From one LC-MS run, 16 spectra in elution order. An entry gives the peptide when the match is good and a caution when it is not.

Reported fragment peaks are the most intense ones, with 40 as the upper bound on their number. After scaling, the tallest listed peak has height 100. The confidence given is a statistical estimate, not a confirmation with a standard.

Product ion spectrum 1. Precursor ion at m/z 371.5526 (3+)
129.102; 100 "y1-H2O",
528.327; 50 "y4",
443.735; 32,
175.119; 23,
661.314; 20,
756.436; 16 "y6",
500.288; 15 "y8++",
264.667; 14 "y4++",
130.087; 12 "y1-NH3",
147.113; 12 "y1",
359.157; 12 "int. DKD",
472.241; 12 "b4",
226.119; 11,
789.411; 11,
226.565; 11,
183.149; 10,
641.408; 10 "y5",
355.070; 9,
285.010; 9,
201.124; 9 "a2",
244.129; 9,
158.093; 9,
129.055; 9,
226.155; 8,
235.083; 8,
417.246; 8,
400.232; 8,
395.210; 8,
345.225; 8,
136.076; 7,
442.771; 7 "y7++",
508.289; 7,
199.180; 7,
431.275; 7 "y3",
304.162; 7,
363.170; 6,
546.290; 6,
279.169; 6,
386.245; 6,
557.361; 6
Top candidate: LDKDIPQRK
Confidence: 99%
Lower-ranked matches: none
Formula: C48H85N15O15; Monoisotopic mass: 1111.6350 Da; Protein match: SMODS-associated and fused to various effectors domain-containing protein (Ferpe_1557, H9UDN1); Observed mass: 1111.636 Da
Likely also present: KVPKDEIER, charge 3, m/z 371.88; its peaks: 175.119 [y1]; 304.162 [y2]; 417.246 [y3]; 546.290 [y4]; 661.314 [y5]; 789.411 [y6]

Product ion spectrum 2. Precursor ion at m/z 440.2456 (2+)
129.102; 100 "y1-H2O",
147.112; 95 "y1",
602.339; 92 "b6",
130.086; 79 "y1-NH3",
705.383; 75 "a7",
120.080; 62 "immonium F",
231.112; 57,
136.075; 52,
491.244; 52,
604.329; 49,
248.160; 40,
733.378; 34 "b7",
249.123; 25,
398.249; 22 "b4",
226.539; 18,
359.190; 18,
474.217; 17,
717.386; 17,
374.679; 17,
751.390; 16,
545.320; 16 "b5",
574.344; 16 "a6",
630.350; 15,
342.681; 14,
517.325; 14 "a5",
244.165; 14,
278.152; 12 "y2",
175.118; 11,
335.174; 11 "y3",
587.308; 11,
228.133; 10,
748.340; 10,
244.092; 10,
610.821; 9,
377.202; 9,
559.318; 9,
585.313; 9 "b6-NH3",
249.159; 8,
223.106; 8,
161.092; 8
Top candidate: RALGFGMK
Confidence: 98%
Lower-ranked matches: none
Formula: C39H66N12O9S; Monoisotopic mass: 878.4796 Da; Protein match: Lactate dehydrogenase-like oxidoreductase (Ferpe_0663, H9UB98); Observed mass: 878.477 Da

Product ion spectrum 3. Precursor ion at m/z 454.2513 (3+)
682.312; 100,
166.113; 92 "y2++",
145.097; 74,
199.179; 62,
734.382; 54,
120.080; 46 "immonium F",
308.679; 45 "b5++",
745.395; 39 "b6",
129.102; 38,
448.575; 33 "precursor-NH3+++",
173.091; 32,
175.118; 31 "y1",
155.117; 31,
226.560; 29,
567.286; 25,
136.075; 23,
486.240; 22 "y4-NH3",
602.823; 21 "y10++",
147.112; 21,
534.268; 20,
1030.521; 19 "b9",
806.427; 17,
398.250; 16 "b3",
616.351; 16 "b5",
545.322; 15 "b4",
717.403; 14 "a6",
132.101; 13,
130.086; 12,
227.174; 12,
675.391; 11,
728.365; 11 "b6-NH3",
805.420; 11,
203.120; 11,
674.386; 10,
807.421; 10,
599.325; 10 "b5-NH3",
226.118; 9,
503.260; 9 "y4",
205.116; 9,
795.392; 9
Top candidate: RQIFAELGDRR
Confidence: 99%
Lower-ranked matches: none
Formula: C58H97N21O17; Monoisotopic mass: 1359.7371 Da; Protein match: Large ribosomal subunit protein bL17 (rplQ, H9UD68); Observed mass: 1359.732 Da

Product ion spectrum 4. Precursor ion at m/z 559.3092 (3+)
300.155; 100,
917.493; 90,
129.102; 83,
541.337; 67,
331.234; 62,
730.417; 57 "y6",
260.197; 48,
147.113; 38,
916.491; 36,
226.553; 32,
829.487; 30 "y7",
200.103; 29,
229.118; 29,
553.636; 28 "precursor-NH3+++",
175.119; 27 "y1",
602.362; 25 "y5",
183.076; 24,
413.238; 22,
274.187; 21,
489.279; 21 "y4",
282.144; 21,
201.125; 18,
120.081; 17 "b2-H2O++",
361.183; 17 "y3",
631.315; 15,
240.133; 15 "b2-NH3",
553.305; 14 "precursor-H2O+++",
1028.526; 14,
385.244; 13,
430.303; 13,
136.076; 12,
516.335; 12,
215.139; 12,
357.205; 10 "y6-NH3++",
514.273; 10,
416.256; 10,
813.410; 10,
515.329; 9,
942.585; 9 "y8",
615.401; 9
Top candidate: QKDFNTLVQIKGER
Confidence: 99%
Lower-ranked matches: none
Formula: C73H122N22O23; Monoisotopic mass: 1674.9053 Da; Protein match: Methyl-accepting chemotaxis protein (Ferpe_0419, H9UAL6); Observed mass: 1674.906 Da

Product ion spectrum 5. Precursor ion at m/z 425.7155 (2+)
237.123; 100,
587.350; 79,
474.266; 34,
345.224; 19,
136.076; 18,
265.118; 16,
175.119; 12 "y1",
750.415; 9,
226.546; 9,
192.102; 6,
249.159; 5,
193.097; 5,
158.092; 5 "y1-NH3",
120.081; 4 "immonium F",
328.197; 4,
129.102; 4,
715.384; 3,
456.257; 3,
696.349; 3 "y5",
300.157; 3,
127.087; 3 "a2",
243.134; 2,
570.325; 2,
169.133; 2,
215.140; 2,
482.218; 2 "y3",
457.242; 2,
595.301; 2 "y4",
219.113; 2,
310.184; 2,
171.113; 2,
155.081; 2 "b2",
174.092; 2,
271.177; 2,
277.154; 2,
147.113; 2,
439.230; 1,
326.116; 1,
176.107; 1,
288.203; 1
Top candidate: GPTIC(cam)FR
Confidence: 90%
Lower-ranked matches: none
Formula: C37H59N11O10S; Monoisotopic mass: 849.4167 Da; Protein match: Glycogen debranching enzyme GlgX (Ferpe_0213, H9UA21); Observed mass: 849.416 Da
Likely also present: TYIEGLR, charge 2, m/z 426.23; its peaks: 265.118 [b2]; 288.203 [y2]; 345.224 [y3]; 474.266 [y4]; 587.350 [y5]; 750.415 [y6]

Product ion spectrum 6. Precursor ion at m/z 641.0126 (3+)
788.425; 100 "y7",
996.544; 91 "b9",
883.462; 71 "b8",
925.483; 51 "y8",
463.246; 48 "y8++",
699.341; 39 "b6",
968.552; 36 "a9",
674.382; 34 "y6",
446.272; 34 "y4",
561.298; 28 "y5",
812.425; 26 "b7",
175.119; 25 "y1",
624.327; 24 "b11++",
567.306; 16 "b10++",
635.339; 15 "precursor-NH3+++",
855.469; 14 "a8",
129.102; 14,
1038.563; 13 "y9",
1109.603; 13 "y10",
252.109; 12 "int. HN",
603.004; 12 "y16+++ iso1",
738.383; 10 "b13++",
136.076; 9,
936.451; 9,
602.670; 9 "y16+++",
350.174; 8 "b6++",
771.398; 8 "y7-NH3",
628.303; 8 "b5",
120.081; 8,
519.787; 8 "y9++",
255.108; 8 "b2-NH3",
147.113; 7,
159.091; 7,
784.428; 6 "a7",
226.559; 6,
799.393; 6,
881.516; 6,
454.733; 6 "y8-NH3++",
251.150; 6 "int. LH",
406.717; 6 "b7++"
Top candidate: DRIENALALHNIDATVR
Confidence: 99%
Lower-ranked matches: none
Formula: C81H137N27O27; Monoisotopic mass: 1920.0177 Da; Protein match: Diguanylate cyclase (GGDEF) domain-containing protein (Ferpe_0074, H9U9P3); Observed mass: 1920.016 Da

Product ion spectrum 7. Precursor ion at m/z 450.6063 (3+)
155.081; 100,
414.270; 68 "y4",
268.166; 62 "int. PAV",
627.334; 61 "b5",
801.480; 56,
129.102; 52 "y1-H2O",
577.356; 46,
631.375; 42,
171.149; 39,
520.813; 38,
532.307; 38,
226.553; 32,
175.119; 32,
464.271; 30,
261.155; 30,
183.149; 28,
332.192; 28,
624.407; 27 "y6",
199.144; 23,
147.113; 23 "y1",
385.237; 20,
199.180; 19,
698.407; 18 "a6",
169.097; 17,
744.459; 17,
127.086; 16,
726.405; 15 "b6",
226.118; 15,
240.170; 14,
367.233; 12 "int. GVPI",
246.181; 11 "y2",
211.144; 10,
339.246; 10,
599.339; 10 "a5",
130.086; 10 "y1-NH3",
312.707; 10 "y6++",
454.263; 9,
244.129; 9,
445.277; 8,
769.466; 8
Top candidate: QRVWGVPIPAVK
Confidence: 90%
Lower-ranked matches: none
Formula: C64H104N18O14; Monoisotopic mass: 1348.7979 Da; Protein match: Isoleucine--tRNA ligase (ileS, Q9XDB4); Observed mass: 1348.797 Da

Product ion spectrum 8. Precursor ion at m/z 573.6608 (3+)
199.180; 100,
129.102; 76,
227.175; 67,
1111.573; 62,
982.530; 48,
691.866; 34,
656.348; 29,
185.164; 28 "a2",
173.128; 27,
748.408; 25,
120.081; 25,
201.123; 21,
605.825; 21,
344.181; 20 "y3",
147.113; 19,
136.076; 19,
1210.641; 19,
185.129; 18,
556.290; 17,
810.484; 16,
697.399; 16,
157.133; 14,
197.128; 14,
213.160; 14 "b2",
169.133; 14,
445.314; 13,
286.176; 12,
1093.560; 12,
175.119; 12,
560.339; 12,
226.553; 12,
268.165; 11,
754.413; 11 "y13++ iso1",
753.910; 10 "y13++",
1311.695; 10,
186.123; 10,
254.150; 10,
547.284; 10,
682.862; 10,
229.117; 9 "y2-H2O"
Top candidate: VLKEELEKVLGHPVE
Confidence: 60%
Lower-ranked matches: other (confidence 40%)
Observed mass: 1717.961 Da

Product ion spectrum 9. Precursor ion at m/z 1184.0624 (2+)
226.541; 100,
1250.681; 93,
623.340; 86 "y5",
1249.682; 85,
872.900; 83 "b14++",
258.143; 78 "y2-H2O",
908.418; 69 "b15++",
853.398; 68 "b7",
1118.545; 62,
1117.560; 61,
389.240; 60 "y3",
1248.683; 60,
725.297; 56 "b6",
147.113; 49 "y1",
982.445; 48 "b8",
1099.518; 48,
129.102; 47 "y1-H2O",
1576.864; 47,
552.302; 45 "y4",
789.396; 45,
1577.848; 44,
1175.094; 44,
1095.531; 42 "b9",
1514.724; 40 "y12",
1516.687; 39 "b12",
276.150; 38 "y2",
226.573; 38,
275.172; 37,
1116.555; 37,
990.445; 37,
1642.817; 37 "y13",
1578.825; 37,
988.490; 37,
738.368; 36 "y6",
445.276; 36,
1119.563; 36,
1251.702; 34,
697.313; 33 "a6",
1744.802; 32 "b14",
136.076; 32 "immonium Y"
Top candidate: AVC(cam)EQHKELYEELDAYIEK
Confidence: 99%
Lower-ranked matches: none
Formula: C104H159N25O36S; Monoisotopic mass: 2366.1100 Da; Protein match: NADH:ubiquinone oxidoreductase 24 kD subunit (Ferpe_1121, H9UCH9); Observed mass: 2366.110 Da

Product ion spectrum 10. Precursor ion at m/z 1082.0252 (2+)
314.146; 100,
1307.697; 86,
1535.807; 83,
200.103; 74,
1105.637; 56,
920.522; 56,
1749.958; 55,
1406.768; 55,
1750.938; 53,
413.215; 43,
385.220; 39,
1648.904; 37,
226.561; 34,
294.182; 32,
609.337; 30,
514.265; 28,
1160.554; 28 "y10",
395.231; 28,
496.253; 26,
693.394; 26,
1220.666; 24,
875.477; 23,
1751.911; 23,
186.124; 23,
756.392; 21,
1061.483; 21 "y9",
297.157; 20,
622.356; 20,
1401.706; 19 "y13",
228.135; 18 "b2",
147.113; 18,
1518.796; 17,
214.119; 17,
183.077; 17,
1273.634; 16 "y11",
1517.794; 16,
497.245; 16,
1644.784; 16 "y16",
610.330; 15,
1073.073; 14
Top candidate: NLGAYGDAGAIVTNDDQLAER
Confidence: 90%
Lower-ranked matches: none
Formula: C90H143N27O35; Monoisotopic mass: 2162.0240 Da; Protein match: PLP-dependent enzyme possibly involved in cell wall biogenesis (Ferpe_0596, H9UB33); Observed mass: 2162.036 Da

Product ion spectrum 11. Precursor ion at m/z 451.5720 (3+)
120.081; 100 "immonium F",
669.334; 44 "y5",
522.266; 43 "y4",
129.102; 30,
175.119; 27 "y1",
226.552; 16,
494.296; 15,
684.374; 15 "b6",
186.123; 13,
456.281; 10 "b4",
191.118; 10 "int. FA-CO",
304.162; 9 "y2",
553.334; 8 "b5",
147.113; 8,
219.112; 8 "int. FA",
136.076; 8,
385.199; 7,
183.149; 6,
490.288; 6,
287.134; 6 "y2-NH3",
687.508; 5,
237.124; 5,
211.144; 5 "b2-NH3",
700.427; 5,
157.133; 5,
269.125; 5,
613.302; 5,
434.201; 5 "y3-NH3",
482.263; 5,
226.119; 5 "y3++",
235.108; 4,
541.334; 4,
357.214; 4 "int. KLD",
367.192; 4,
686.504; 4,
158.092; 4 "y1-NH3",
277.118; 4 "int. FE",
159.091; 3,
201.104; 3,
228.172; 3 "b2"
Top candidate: VKLDPMFAFER
Confidence: 99%
Lower-ranked matches: none
Formula: C63H97N15O16S; Monoisotopic mass: 1351.6958 Da; Protein match: RNA-binding protein KhpB (khpB, H9UCU2); Observed mass: 1351.694 Da

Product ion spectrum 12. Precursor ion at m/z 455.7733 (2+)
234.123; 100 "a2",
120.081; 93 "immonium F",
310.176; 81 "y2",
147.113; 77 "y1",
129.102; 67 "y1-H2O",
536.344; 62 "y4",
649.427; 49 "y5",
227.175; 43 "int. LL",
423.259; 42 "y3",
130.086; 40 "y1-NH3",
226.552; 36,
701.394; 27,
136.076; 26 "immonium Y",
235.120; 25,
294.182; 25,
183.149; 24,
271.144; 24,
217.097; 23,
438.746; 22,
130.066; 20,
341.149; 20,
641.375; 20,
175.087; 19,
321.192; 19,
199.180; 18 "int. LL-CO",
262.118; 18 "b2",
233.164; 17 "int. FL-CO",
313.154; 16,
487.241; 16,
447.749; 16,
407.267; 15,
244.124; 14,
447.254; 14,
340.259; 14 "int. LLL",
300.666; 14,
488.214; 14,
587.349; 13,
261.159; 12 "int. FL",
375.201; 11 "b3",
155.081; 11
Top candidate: NFLLLYK
Confidence: 99%
Lower-ranked matches: none
Formula: C46H71N9O10; Monoisotopic mass: 909.5324 Da; Protein match: Uncharacterized protein (Ferpe_0777, H9UBK1); Observed mass: 909.532 Da

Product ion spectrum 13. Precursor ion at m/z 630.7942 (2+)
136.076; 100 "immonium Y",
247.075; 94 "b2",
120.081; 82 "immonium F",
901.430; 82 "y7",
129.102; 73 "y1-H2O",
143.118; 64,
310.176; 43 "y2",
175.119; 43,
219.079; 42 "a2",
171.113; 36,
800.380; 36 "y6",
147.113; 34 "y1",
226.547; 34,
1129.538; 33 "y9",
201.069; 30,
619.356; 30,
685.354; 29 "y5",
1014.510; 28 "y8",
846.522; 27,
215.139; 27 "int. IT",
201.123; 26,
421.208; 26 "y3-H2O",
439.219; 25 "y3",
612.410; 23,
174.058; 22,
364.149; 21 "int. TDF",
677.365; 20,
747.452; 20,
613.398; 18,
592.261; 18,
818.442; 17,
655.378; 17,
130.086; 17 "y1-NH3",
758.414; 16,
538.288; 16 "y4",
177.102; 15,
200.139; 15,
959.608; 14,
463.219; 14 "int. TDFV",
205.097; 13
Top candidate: MDITDFVEYK
Confidence: 99%
Lower-ranked matches: none
Formula: C57H85N11O19S; Monoisotopic mass: 1259.5744 Da; Protein match: Uncharacterized protein (Ferpe_0254, H9UA57); Observed mass: 1259.574 Da

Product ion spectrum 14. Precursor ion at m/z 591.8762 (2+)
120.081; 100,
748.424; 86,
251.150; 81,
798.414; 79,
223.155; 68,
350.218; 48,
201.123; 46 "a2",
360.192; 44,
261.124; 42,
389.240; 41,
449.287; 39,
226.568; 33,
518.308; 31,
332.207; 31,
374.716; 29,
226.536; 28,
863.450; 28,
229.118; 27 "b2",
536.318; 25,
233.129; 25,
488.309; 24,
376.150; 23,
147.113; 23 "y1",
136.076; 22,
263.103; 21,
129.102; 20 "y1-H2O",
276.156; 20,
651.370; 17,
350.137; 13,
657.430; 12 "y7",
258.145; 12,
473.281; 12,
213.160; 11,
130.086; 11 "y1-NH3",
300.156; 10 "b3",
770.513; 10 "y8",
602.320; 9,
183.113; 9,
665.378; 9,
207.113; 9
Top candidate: EVALLAVGVLAK
Confidence: 90%
Lower-ranked matches: none
Formula: C55H99N13O15; Monoisotopic mass: 1181.7384 Da; Protein match: 1-deoxy-D-xylulose-5-phosphate synthase (dxs, H9U9M2); Observed mass: 1181.738 Da
Likely also present: HIVVSFDIDPYVLEK, charge 3, m/z 591.98; its peaks: 251.150 [b2]; 276.156 [y2]; 350.218 [b3]; 389.240 [y3]; 449.287 [b4]; 488.309 [y4]; 536.318 [b5]; 651.370 [y5]; 748.424 [y6]; 798.414 [b7]; 863.450 [y7]

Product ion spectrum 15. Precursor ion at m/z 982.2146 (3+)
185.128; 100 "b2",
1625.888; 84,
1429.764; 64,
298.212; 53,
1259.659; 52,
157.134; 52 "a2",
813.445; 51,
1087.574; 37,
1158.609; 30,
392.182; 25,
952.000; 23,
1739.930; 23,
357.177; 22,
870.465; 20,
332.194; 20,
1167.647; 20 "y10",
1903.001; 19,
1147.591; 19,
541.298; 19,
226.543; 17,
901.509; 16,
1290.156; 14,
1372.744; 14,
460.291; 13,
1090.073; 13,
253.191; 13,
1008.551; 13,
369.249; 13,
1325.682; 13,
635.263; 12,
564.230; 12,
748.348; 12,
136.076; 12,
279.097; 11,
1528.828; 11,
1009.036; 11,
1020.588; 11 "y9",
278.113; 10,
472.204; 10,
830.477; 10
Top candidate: LAVANENDKVVLIQNGVFFAALTDVRK
Confidence: 60%
Lower-ranked matches: other (confidence 40%)
Observed mass: 2943.622 Da

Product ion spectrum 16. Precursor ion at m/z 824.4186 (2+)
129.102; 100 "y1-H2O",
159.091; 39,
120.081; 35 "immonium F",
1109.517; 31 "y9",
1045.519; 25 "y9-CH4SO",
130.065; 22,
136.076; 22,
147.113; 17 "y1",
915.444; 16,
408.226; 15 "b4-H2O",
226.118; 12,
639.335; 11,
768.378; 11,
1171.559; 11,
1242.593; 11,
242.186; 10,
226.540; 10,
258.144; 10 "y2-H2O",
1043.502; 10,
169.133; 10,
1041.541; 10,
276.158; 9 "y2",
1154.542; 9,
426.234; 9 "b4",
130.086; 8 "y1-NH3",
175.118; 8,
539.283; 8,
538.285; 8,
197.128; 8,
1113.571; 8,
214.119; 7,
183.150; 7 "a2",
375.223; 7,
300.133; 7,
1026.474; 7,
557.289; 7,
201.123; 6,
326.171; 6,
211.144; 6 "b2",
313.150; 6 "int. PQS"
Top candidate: LPQSIPEALEM(ox)FEK
Confidence: 90%
Lower-ranked matches: none
Formula: C74H118N16O24S; Monoisotopic mass: 1646.8226 Da; Protein match: Alanine--tRNA ligase (alaS, H9U9P0); Observed mass: 1646.823 Da
Likely also present: IKPVENVM(ox)NWAQQFETYVEK, charge 3, m/z 823.74; its peaks: 242.186 [b2]; 375.223 [y3]; 538.285 [y4]; 639.335 [y5]; 768.378 [y6]; 915.444 [y7]; 1041.541 [b9]; 1043.502 [y8]; 1171.559 [y9]; 1242.593 [y10]

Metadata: The sample comes from Fervidobacterium pennivorans DSM 9078. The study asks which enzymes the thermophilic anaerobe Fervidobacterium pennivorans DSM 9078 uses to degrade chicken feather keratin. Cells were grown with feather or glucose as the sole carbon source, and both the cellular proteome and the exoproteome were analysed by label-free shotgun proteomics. Conditions of this sample: strain: DSM 9078; genome: CP003260. Proteolytic enzyme: trypsin. Source instrument: Orbitrap Exploris 480.